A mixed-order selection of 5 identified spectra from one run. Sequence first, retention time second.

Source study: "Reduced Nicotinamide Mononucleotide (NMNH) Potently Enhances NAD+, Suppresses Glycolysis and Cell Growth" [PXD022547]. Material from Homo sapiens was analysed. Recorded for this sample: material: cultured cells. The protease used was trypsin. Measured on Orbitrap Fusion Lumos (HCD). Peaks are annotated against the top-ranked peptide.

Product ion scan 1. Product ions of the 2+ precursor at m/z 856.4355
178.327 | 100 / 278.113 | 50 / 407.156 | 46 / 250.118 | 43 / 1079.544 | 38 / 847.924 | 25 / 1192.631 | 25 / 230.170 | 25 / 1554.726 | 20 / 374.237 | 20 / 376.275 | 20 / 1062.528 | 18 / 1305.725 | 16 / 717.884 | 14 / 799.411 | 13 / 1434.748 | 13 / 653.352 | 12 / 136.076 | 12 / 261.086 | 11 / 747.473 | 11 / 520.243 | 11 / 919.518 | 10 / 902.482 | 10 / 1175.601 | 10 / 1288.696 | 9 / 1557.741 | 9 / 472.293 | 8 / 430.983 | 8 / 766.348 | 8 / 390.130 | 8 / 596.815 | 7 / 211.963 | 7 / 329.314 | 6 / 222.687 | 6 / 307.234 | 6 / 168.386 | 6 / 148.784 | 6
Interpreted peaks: 278.113 b2+, 407.156 b3+, 250.118 a2+, 1079.544 y7+, 847.924 p-NH3++, 1192.631 y8+, 230.170 cleaved tag, 376.275 y1+, 1062.528 y7-NH3+, 1305.725 y9+, 717.884 y10++, 799.411 y11++, 1434.748 y10+, 653.352 y9++, 136.076 immonium Y, 261.086 b2-NH3+, 747.473 y4+, 520.243 b4+, 919.518 y6+, 902.482 y6-NH3+, 1175.601 y8-NH3+, 1288.696 y9-NH3+, 390.130 b3-NH3+, 596.815 y8++
Hits:
1. NYELLC[+57.0215]GDNTRK[+229.1629]	99%
tR = 33.6 min

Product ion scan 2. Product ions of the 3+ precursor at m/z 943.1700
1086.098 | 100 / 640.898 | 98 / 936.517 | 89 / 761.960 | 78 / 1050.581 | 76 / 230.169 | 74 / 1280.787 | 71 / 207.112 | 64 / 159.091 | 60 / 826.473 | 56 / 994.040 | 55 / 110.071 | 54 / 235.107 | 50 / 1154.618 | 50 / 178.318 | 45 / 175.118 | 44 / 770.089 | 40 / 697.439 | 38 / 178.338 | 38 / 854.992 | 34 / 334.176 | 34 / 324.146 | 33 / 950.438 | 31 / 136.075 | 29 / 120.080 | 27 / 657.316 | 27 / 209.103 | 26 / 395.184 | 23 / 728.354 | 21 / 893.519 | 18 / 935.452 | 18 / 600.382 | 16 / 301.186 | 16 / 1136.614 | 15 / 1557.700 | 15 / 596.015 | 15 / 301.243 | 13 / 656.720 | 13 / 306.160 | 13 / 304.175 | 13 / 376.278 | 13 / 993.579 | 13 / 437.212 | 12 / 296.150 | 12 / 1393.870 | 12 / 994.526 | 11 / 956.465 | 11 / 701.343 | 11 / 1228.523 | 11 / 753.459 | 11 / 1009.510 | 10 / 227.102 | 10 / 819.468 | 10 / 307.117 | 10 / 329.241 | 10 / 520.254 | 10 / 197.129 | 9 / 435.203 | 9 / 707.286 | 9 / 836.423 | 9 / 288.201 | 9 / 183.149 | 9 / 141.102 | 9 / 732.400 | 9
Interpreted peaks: 1086.098 y17++, 640.898 y9++, 936.517 y14++, 761.960 y11++, 1050.581 y16++, 230.169 cleaved tag, 1280.787 y9+, 207.112 a2+, 159.091 immonium W, 826.473 y7+, 994.040 y15++, 110.071 immonium H, 235.107 b2+, 1154.618 y18++, 175.118 y1+, 697.439 y10++, 854.992 y13++, 334.176 b3+, 324.146 internal WH, 136.075 immonium Y, 120.080 immonium F, 657.316 b5+, 209.103 internal HA, 395.184 internal WHA, 728.354 b6+, 600.382 y5+, 437.212 internal HALD, 296.150 internal WH-CO, 1393.870 y10+, 956.465 b8+, 227.102 internal PE, 819.468 y12++, 520.254 b4+, 288.201 y2+
Hits:
1. SFVWHALDYADELPK[+229.1629]PEQLAIR	99%
tR = 80.6 min

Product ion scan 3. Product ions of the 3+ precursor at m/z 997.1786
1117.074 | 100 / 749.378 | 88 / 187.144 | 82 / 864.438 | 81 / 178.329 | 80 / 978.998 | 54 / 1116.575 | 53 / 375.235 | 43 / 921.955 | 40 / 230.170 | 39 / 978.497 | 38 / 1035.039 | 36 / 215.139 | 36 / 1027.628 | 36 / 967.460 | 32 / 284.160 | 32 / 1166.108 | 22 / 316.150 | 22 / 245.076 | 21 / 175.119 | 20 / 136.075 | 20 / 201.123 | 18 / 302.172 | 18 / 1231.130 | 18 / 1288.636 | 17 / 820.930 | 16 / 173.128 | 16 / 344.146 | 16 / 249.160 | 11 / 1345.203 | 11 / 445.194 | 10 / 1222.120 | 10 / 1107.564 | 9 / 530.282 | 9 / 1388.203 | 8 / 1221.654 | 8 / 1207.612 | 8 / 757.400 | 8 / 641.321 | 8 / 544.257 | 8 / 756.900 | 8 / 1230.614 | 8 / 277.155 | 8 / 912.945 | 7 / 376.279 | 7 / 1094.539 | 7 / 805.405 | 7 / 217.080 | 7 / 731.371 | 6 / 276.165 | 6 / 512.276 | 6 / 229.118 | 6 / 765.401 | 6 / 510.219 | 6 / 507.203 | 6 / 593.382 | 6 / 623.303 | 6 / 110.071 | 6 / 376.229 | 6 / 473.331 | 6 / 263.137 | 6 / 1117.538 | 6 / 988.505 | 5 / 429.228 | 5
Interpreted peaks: 1117.074 y18++ M+1, 749.378 y7+, 187.144 a2+, 864.438 y14++, 978.998 y16++ M+1, 1116.575 y18++, 375.235 y3+, 921.955 y15++, 230.170 cleaved tag, 978.497 y16++, 1035.039 y17++, 215.139 b2+, 284.160 b3-H2O+, 1166.108 y19++, 316.150 internal SLD, 245.076 internal DE, 175.119 y1+, 136.075 immonium Y, 201.123 internal LS, 302.172 b3+, 820.930 y13++, 173.128 internal LS-CO, 344.146 internal DEV, 249.160 internal YL-CO, 445.194 internal SLDE, 1222.120 y20-NH3++, 1107.564 y18-H2O++, 530.282 b5+, 1388.203 y23++, 1221.654 y9+, 757.400 y11++ M+1, 641.321 b6-H2O+, 756.900 y11++, 1230.614 y20++, 277.155 internal YL, 912.945 y15-H2O++, 217.080 internal TD, 731.371 y7-H2O+, 276.165 y2+, 512.276 b5-H2O+, 229.118 internal LD, 263.137 internal VY
Hits:
1. TLSLDEVYLIDSGAQYK[+229.1629]DGTTDVTR	99%
tR = 76.9 min

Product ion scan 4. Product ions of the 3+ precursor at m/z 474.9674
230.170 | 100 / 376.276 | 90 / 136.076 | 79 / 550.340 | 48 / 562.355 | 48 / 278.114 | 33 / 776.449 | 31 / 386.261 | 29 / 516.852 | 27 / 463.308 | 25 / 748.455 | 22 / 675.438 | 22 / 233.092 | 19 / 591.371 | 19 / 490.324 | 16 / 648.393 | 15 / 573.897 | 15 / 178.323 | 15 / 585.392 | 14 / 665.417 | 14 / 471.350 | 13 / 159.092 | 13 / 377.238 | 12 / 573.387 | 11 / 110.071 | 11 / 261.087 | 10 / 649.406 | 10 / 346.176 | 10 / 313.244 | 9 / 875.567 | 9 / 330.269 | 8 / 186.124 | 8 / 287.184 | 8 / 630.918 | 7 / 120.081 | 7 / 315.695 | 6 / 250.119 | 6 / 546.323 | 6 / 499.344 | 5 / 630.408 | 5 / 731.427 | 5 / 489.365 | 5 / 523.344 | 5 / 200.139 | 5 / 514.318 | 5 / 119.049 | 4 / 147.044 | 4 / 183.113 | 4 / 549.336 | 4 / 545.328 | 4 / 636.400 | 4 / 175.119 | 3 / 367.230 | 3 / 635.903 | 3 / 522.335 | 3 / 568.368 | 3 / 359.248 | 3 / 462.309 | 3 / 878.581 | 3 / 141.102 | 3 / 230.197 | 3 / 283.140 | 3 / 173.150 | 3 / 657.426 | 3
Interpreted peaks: 230.170 cleaved tag, 376.276 y1+, 136.076 immonium Y, 562.355 y2+, 278.114 b2+, 516.852 y4++, 748.455 b4+, 675.438 y3+, 585.392 internal NIK[+229.1629], 471.350 internal IK[+229.1629], 159.092 immonium W, 261.087 b2-NH3+, 250.119 a2+, 731.427 b4-NH3+, 545.328 y2-NH3+, 359.248 y1-NH3+, 657.426 y3-H2O+
Hits:
1. YNIK[+229.1629]LWK[+229.1629]	99%
tR = 48.4 min

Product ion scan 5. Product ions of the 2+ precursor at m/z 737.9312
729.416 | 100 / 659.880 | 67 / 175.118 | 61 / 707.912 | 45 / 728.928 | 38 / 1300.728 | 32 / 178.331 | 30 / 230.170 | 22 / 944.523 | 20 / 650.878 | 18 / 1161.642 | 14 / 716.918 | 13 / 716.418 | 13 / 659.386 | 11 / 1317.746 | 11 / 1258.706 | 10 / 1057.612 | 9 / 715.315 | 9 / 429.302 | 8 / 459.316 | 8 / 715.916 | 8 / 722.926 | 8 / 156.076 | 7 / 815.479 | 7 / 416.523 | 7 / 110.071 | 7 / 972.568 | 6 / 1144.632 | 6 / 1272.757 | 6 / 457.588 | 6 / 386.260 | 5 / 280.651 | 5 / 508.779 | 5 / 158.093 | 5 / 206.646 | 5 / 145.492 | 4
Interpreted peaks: 729.416 p-NH3++, 175.118 y1+, 728.928 p-H2O++, 1300.728 b9+, 230.170 cleaved tag, 944.523 b6+, 650.878 b9++, 716.418 b4+, 1057.612 b7+, 459.316 b2+, 815.479 b5+, 1144.632 b8+, 508.779 y8++, 158.093 y1-NH3+
Hits:
1. TK[+229.1629]QEVEISRR	99%
tR = 18.4 min